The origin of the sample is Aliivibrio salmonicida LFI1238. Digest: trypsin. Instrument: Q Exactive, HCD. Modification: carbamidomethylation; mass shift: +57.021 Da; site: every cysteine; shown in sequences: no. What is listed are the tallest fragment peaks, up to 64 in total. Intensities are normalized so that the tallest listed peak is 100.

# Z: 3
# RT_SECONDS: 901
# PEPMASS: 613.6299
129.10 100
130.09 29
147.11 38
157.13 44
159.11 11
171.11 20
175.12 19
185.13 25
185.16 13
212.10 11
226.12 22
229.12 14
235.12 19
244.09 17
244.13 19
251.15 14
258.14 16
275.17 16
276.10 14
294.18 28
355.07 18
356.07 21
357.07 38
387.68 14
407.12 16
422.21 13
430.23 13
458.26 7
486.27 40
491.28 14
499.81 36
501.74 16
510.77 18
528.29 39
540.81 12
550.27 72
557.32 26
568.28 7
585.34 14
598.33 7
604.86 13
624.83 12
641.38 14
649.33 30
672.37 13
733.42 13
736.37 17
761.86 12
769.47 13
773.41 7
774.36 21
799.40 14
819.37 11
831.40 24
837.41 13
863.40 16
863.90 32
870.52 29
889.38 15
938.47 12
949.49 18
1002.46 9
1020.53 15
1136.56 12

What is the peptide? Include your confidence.
IGM(+15.99)ANRDIDTSVGAM(+15.99)QK
Match confidence: 99%

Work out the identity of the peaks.
y1-H2O 129.10
y1-NH3 130.09
y1 147.11
b2 171.11
int SVG-H2O 226.12
int SVG 244.13
y2-NH3 258.14
y2 275.17
int GM(+15.99)A 276.10
b7++ 387.68
y3 422.21
y5-CH4SO 486.27
b9++ 501.74
y5 550.27
y6-CH4SO 585.34
y6 649.33
y7-CH4SO 672.37
y7 736.37
y8-CH4SO 773.41
b7 774.36
y16-CH4SO++ 831.40
y8 837.41
y16++ 863.40
y16++ isotope 863.90
b9-CH4SO 938.47
Likely co-fragmented peptide: IDKTKLPHFK, charge 2, m/z 613.87; its peaks: b2 229.12, y2 294.18, b4 458.26, y4 528.29, y5 641.38, y6 769.47, y7 870.52